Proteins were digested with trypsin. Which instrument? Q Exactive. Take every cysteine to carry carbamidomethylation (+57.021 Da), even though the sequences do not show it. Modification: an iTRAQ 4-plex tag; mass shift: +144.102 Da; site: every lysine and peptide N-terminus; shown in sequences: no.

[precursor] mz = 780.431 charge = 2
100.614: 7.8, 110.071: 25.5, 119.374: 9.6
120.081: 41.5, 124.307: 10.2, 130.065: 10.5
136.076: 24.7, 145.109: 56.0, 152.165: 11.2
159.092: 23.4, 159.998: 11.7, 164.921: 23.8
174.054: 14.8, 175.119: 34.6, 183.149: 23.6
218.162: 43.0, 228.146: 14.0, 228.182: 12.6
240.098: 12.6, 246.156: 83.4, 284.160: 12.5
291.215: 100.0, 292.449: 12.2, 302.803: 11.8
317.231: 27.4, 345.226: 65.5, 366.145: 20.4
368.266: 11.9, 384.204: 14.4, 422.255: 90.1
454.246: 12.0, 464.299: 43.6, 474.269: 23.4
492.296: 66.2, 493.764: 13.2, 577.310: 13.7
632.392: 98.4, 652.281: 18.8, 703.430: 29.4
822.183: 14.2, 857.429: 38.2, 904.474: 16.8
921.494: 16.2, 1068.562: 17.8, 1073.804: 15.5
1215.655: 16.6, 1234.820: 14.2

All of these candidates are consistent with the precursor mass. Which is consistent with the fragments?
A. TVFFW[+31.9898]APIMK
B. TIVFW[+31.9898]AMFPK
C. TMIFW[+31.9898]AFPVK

A (TVFFW[+31.9898]APIMK).

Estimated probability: 0.90
Interpreted peaks:
120.081	Imm-F
145.109	whole tag
159.092	Imm-W
218.162	a1
246.156	b1
291.215	y1
317.231	a2
345.226	b2
366.145	int FW[+31.9898]
422.255	y2
464.299	a3
492.296	b3
632.392	y4
703.430	y5
857.429	b5
904.474	y6-NH3
921.494	y6
1068.562	y7